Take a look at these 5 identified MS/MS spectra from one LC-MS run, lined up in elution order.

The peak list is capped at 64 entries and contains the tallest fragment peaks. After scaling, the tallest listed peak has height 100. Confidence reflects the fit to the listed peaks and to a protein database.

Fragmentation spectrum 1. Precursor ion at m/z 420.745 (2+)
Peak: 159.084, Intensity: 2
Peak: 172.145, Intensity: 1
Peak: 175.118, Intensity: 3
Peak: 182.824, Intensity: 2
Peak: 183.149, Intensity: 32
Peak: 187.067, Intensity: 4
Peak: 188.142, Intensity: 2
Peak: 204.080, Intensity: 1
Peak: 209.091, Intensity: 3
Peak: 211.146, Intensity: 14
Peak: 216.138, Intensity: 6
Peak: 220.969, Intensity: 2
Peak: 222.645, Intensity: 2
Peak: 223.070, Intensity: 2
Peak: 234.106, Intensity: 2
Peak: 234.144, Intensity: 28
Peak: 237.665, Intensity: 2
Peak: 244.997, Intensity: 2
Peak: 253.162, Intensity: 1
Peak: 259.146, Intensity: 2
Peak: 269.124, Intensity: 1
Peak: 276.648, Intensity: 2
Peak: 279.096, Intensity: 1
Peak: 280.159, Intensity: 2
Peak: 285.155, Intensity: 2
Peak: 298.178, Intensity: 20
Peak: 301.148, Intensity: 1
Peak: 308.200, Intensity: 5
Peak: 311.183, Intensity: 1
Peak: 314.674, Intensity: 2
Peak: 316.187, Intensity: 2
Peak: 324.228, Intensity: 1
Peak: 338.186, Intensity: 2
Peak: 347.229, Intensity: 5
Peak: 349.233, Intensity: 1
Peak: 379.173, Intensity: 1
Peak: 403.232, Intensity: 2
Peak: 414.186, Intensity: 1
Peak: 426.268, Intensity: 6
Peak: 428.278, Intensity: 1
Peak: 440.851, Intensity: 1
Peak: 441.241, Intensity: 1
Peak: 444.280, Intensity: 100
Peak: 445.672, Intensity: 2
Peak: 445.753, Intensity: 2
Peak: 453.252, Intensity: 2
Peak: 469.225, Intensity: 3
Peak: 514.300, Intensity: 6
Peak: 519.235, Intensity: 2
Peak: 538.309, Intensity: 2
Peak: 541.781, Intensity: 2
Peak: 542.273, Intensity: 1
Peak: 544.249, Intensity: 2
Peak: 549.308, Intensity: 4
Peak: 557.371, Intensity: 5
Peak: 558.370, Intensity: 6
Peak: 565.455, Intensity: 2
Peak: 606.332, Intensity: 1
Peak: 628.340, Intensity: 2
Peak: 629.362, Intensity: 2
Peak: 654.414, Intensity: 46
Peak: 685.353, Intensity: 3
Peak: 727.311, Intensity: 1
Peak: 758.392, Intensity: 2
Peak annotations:
- 234.144: y2 +SK
- 347.229: y3 +I
- 444.280: y4 +P
- 222.645: y4++
- 557.371: y5 +I
- 654.414: y6 +P
- 216.138: y2-H2O
- 426.268: y4-H2O
- 183.149: int PI-CO
- 211.146: int PI
- 298.178: int PIS
- 324.228: int IPI
Top candidate: GEPIPISK
P(correct): 99%
Alternative assignments: none close
Chemical formula: C38H65N9O12
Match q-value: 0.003
From protein: Fumarylacetoacetase (Fah, P25093)
Position in protein: 213-220
Precursor neutral mass: 839.475 Da

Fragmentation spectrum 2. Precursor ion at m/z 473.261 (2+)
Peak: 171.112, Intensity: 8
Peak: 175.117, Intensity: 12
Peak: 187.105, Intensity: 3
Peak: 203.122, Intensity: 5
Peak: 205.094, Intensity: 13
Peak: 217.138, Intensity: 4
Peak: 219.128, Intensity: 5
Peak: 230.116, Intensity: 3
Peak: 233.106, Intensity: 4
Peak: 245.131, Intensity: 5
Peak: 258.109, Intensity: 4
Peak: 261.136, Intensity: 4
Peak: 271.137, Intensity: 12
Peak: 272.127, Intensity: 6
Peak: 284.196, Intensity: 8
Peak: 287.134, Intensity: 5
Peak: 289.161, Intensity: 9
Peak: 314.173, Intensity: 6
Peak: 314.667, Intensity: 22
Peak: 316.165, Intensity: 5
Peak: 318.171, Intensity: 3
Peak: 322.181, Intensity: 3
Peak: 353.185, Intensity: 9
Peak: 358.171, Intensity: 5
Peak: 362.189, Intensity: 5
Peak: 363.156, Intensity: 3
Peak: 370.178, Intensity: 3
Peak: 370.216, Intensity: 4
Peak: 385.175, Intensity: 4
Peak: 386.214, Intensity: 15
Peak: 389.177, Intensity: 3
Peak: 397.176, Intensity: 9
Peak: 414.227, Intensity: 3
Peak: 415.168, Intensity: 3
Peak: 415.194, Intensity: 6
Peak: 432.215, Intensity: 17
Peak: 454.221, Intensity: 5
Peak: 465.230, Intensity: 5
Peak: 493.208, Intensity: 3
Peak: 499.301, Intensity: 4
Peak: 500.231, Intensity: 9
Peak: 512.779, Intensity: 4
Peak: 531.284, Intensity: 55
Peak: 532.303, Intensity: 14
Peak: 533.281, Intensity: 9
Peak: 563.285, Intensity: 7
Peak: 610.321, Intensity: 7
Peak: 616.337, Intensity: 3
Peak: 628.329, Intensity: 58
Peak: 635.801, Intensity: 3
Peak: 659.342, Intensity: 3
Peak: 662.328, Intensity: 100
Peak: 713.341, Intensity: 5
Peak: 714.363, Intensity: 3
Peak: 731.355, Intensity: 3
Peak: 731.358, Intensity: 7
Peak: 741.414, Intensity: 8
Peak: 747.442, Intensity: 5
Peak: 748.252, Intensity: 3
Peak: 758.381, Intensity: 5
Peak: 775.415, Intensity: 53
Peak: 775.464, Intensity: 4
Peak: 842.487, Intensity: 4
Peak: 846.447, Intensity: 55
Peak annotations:
- 175.117: y1 +R
- 432.215: y3 +QE
- 531.284: y4 +V
- 662.328: y5 +M
- 775.415: y6 +L
- 846.447: y7 +A
- 171.112: b2 +VA
- 284.196: b3 +L
- 287.134: y2-NH3
- 415.194: y3-NH3
- 758.381: y6-NH3
- 217.138: int LM-CO
- 245.131: int LM
- 258.109: int QE
- 316.165: int ALM
Top candidate: VALMVQER
P(correct): 99%
Alternative assignments: none close
Chemical formula: C40H72N12O12S
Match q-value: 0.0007
From protein: Alpha-aminoadipic semialdehyde dehydrogenase (Aldh7a1, Q64057)
Position in protein: 282-289
Precursor neutral mass: 944.507 Da

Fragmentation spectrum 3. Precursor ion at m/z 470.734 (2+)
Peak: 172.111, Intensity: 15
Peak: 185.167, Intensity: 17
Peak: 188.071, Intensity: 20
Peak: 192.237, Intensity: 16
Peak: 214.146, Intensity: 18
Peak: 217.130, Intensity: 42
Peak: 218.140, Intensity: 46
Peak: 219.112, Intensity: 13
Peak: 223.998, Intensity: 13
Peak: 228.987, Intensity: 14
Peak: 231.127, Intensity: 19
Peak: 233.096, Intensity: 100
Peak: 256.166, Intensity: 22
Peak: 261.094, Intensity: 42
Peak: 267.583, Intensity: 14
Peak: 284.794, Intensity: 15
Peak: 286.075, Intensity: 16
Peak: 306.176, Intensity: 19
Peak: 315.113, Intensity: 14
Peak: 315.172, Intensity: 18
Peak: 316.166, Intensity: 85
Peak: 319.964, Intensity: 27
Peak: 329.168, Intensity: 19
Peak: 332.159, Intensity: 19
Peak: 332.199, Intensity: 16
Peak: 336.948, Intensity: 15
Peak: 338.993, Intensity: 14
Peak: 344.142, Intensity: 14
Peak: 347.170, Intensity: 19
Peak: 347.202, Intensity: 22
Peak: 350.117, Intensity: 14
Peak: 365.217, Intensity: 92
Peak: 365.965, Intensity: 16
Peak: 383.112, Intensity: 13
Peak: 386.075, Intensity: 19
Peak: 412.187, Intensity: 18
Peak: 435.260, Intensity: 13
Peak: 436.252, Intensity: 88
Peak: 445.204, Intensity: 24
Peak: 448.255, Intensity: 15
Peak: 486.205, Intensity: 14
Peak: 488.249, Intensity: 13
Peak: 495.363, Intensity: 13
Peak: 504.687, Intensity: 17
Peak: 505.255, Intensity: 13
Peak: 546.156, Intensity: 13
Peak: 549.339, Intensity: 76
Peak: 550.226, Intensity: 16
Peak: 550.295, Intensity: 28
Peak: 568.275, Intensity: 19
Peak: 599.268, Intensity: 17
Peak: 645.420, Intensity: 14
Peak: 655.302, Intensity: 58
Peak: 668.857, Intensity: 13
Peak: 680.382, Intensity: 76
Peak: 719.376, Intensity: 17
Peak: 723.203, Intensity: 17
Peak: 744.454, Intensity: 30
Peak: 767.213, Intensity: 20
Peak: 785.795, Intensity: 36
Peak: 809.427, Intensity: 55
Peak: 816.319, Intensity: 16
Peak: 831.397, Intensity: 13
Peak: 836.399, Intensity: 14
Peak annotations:
- 365.217: y3 +FAK
- 436.252: y4 +A
- 549.339: y5 +I
- 680.382: y6 +M
- 809.427: y7 +E
- 261.094: b2 +ME
- 233.096: a2
- 332.199: int IAF
Top candidate: MEMIAFAK
P(correct): 99%
Alternative assignments: none close
Chemical formula: C42H69N9O11S2
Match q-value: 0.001
Precursor neutral mass: 939.453 Da

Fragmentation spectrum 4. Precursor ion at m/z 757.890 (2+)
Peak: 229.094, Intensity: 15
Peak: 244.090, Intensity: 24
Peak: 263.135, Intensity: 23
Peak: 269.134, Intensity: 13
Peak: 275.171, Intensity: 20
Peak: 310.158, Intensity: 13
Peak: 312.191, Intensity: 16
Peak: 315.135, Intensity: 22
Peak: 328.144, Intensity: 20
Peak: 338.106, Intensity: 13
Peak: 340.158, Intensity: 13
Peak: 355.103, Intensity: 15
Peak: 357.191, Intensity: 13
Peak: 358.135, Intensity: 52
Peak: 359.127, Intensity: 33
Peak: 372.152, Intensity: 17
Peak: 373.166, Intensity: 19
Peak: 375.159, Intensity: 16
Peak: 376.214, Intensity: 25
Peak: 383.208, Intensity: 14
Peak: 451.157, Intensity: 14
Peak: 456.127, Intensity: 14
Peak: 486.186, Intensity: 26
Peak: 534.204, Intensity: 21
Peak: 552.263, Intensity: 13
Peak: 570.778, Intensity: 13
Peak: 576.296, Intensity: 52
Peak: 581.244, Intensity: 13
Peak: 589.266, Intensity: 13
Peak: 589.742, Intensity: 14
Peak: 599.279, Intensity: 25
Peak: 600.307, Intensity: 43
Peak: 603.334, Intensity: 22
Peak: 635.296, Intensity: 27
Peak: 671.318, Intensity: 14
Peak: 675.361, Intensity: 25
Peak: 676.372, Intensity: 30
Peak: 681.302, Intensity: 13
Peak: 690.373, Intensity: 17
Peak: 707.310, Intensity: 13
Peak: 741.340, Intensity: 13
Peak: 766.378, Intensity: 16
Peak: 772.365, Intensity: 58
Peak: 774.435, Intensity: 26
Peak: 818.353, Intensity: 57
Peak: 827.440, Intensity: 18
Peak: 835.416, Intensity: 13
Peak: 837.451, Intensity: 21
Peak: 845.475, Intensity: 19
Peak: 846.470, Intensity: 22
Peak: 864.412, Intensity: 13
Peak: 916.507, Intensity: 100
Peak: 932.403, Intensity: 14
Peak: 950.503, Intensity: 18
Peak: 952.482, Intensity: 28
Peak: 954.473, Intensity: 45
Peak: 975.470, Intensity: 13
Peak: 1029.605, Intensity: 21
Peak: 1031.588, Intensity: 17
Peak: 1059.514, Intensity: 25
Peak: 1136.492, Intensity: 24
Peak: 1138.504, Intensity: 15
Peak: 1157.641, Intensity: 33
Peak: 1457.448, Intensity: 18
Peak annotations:
- 275.171: y2 +QK
- 376.214: y3 +T
- 576.296: y5 +AE
- 675.361: y6 +V
- 774.435: y7 +V
- 845.475: y8 +A
- 916.507: y9 +A
- 1029.605: y10 +L
- 1157.641: y11 +Q
- 229.094: b2 +[+43.0058]-AN
- 358.135: b3 +E
- 486.186: b4 +Q
- 599.279: b5 +L
- 741.340: b7 +AA
- 372.152: int NEQ
Top candidate: [+43.0058]-ANEQLAAVVAETQK
P(correct): 90%
Alternative assignments: none close
Chemical formula: C63H107N19O24
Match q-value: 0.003
From protein: Arginase-1 (Arg1, P07824)
Position in protein: 76-89
Precursor neutral mass: 1513.765 Da

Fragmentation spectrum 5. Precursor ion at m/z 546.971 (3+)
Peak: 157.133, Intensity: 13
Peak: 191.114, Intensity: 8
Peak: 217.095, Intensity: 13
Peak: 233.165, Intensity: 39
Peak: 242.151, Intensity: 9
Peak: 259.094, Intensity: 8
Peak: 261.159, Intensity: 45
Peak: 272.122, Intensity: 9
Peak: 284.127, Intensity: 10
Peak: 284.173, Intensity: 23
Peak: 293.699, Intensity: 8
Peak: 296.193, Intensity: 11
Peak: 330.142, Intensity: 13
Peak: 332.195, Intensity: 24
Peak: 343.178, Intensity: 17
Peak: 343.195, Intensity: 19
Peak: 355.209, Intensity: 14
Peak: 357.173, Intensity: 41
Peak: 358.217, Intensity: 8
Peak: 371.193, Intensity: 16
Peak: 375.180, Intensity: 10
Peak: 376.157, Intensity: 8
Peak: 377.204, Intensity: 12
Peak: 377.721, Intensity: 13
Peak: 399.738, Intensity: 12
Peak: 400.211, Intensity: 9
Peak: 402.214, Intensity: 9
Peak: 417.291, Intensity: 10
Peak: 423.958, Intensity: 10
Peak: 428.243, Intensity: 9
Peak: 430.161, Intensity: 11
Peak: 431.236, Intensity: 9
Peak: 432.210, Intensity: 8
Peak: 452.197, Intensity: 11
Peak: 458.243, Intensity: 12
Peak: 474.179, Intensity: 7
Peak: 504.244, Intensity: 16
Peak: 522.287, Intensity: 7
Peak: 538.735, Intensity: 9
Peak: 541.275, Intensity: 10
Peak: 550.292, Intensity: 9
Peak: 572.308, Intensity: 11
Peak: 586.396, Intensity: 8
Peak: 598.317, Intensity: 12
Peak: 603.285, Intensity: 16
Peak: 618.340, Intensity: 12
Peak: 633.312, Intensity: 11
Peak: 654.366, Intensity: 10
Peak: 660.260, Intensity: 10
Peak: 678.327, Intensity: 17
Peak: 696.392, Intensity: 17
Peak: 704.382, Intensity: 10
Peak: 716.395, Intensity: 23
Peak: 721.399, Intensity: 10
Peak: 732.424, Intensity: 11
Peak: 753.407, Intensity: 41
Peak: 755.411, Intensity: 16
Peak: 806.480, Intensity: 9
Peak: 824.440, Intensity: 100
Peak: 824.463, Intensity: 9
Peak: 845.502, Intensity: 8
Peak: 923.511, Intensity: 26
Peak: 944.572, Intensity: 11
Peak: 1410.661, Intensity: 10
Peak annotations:
- 284.173: y2 +HK
- 355.209: y3 +A
- 696.392: y6 +PML
- 753.407: y7 +G
- 377.204: y7++
- 824.440: y8 +A
- 923.511: y9 +V
- 654.366: y13++
- 261.159: b2 +IF
- 332.195: b3 +A
- 716.395: b7
- 233.165: a2
- 242.151: int AIG
- 272.122: int GDV
- 371.193: int GDVV
Top candidate: IFAIGDVVAGPMLAHK
P(correct): 99%
Alternative assignments: none close
Chemical formula: C76H123N19O19S
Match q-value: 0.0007
From protein: Dihydrolipoyl dehydrogenase, mitochondrial (Dld, Q6P6R2)
Position in protein: 350-365
Precursor neutral mass: 1637.891 Da

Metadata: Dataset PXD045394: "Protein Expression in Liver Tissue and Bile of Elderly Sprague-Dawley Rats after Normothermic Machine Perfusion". In terms of species, the sample is from Rattus norvegicus. Experimental condition: strain: Sprague-Dawley; material: liver tissue. Enzyme used for proteolysis: trypsin. Spectrometer: impact II.